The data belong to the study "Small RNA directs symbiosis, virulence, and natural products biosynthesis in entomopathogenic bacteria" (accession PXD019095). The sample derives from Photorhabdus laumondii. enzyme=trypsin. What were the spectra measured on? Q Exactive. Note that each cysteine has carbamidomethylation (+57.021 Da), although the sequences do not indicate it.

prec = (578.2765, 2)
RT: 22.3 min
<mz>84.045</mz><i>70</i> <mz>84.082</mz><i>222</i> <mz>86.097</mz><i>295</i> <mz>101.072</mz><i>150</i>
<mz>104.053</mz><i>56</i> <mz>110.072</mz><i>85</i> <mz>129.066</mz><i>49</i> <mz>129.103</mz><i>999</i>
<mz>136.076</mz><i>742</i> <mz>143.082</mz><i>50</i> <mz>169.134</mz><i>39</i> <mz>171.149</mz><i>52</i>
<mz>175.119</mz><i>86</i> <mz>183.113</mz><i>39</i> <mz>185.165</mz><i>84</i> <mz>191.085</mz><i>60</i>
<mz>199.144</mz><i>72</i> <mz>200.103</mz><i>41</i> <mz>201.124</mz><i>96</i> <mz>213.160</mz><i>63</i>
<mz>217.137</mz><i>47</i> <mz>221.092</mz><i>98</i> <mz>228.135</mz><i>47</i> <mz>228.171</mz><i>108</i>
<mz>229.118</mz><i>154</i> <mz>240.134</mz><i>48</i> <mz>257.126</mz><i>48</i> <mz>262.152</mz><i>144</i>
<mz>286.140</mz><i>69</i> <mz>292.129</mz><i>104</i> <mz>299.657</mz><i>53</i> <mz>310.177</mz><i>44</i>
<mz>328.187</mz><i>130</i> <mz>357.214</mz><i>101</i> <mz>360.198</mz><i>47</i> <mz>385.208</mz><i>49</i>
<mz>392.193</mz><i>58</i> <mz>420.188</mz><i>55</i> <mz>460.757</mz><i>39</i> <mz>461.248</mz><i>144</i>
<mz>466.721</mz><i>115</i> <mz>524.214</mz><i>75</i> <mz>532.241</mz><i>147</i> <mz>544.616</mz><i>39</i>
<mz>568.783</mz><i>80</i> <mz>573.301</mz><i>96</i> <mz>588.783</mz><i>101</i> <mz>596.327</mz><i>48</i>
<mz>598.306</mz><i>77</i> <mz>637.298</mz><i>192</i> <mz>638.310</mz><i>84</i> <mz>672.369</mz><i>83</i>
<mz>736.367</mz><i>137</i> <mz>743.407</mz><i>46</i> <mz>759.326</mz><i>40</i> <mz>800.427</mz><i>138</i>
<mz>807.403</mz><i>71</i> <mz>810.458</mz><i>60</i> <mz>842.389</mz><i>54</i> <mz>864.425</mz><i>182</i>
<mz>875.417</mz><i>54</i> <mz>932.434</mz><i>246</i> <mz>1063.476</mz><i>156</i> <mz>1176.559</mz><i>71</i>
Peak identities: 175.119 -> y1+, 262.152 -> y2+, 524.214 -> y4+, 637.298 -> y5+, 736.367 -> y6+, 807.403 -> y7+, 864.425 -> y8+, 129.066 -> b2+, 292.129 -> b3+, 420.188 -> b5+, 573.301 -> y5-CH4SO+, 672.369 -> y6-CH4SO+, 743.407 -> y7-CH4SO+, 800.427 -> y8-CH4SO+, 101.072 -> a2+, 392.193 -> a5+, 228.135 -> internal GAV, 360.198 -> internal VIM(ox), 86.097 -> immonium L/I, 104.053 -> immonium M, 136.076 -> immonium Y, 638.310 -> y5+ isotope
Sequence: GAYGAVIM(ox)DSR
Estimated confidence: almost certain
Could also be: nothing close
Modified residues: oxidation on M8
Theoretical neutral mass: 1154.5390 Da
Intensity explained: 40%
Bonds covered: 8 of 10
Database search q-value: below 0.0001
Protein match: Glutamine--fructose-6-phosphate aminotransferase [isomerizing] (glmS, Q7NA97)
Neutral mass: 1154.538 Da
Order not shown by the fragments: G1-A2, M8-D9